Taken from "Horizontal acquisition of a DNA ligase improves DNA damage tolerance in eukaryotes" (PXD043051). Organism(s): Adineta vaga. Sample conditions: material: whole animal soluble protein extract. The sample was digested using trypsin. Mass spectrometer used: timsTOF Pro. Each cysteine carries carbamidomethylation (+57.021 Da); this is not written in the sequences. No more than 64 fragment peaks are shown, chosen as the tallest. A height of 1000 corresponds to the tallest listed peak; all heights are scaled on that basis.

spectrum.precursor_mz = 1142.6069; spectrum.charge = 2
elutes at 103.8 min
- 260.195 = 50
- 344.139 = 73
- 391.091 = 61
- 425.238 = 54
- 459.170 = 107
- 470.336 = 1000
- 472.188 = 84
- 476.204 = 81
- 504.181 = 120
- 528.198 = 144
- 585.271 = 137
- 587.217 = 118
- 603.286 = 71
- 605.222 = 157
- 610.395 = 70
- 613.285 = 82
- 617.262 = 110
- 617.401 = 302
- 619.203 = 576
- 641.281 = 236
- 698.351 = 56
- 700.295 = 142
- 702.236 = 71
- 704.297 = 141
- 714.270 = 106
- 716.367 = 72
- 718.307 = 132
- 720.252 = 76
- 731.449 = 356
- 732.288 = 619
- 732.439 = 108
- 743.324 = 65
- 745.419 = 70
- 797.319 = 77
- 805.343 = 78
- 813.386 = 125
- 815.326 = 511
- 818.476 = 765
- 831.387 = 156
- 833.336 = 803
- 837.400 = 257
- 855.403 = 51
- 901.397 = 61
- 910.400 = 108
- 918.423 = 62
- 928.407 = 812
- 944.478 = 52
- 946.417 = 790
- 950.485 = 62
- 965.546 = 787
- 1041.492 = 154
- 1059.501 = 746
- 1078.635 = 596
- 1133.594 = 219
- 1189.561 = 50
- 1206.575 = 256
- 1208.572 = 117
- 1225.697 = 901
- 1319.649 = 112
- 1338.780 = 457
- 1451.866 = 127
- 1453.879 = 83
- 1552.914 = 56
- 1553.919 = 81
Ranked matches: unknown
Precursor neutral mass: 2283.199 Da